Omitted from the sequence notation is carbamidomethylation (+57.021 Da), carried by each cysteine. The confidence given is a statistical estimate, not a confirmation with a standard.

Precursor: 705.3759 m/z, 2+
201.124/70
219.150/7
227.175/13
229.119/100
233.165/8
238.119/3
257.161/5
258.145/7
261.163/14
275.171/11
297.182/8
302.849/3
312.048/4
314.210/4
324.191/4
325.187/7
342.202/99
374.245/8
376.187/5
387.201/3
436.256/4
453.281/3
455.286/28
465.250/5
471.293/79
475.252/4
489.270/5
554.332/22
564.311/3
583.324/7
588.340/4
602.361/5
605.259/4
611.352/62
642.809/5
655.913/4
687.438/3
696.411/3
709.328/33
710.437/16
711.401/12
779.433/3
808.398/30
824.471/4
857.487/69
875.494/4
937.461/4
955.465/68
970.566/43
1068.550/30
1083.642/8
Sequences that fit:
1. DIIIFVGT[+79.9663]PVQK (very high)
Modifications: phosphorylation on T8
Chemical formula: C63H105N14O20P
Precursor mass error: +0.4 ppm
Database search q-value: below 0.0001
Protein: Proliferation marker protein Ki-67 (MKI67, P46013)
Species: Homo sapiens
Measured neutral mass: 1408.737 Da
Fragment annotation:
201.124 → a2
227.175 → II internal
229.119 → b2
257.161 → y2-H2O
258.145 → y2-NH3
275.171 → y2
314.210 → a3
324.191 → b3-H2O
325.187 → PVQ internal
342.202 → b3
374.245 → y3
453.281 → y4-H2O
455.286 → b4
471.293 → y4
554.332 → y5-H3PO4
602.361 → b5
611.352 → y6-H3PO4
709.328 → y6
808.398 → y7
857.487 → y8-H3PO4
937.461 → y8-H2O
955.465 → y8
970.566 → y9-H3PO4
1068.550 → y9

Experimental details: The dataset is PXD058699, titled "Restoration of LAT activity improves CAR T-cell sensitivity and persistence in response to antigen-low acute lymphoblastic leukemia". Source species: Homo sapiens. Enzyme: trypsin. The experiment used Q Exactive HF-X as its mass spectrometer. Multiply charged fragments may be listed at their singly charged m/z, since the data were charge-deconvoluted.